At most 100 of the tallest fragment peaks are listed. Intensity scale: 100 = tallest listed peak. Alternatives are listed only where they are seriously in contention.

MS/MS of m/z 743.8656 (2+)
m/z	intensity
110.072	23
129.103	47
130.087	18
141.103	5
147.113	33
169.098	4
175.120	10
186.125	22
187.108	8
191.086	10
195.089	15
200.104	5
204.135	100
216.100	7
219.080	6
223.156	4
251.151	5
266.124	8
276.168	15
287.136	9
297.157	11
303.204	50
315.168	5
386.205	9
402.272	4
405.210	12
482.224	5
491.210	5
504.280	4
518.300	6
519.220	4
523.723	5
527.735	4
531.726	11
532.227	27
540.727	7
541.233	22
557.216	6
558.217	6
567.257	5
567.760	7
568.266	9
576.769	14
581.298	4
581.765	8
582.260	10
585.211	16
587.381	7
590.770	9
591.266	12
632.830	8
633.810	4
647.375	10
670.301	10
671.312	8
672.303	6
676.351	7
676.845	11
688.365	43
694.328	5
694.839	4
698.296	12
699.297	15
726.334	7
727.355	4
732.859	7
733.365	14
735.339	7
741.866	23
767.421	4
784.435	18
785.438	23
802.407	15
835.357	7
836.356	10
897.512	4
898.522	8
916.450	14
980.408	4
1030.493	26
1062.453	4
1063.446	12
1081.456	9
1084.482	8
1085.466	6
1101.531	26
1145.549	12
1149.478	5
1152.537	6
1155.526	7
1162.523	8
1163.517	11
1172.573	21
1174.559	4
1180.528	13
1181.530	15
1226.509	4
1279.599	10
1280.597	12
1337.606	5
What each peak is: y1+ = 175.12; y2+ = 276.17; y3+ = 405.21; y4+ = 504.28; y6+ = 688.37; y7+ = 802.41; y8+ = 916.45; y9+ = 1030.49; y10+ = 1101.53; y11+ = 1172.57; y13++ = 694.33; b2+ = 187.11; b3+ = 315.17; b4+ = 386.21; b2-H2O+ = 169.10; b3-H2O+ = 297.16; int(SQA) = 287.14
Ranked matches:
1. VSQAANNNP(ox)AVETR (moderate, 75%)
Measured neutral mass: 1485.717 Da

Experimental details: The peptides come from proteins digested with trypsin. MS2 fragmentation method: HCD.